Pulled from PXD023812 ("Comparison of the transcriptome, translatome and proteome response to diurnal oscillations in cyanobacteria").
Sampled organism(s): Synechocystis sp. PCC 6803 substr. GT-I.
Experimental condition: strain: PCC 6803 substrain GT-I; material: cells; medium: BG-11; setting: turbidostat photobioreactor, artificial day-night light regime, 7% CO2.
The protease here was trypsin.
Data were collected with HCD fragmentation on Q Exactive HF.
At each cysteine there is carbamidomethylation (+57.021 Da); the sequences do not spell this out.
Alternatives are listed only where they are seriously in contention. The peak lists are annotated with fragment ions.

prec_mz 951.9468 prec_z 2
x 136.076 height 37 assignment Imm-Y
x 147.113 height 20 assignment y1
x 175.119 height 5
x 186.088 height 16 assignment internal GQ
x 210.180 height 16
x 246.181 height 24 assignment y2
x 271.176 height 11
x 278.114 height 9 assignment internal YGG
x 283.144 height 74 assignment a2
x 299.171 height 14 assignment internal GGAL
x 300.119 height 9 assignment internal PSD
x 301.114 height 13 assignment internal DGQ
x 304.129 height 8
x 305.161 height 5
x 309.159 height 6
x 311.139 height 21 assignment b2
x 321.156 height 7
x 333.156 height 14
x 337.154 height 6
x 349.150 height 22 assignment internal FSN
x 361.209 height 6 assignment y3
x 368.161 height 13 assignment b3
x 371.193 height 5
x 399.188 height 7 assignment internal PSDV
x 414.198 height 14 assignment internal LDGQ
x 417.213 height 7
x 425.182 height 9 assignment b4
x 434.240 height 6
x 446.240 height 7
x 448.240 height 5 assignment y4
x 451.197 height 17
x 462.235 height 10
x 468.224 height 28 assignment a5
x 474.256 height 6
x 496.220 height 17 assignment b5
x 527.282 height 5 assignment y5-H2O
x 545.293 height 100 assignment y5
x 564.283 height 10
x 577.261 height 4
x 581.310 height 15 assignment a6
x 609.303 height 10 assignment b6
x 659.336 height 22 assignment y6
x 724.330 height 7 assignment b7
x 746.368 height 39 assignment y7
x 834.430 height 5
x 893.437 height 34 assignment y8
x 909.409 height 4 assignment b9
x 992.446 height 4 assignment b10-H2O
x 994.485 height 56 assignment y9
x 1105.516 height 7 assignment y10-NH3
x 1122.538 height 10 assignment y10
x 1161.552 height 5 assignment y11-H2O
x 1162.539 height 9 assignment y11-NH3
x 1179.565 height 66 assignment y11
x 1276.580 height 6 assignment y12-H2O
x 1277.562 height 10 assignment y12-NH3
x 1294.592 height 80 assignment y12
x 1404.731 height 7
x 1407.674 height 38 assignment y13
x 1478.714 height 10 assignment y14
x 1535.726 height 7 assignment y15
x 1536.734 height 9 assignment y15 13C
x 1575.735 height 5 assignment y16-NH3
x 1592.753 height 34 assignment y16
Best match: FYGGALDGQTFSNPSDVK - 99%
Mods: none
Elemental formula: C85H123N21O29
Intensity explained: 86%
Bond coverage: 16 of 17
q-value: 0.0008
Protein match: Photosystem II CP47 reaction center protein (psbB, P05429)
Protein positions: 401-418
Species: Synechocystis sp.
Cleavage: one end was not made by the enzyme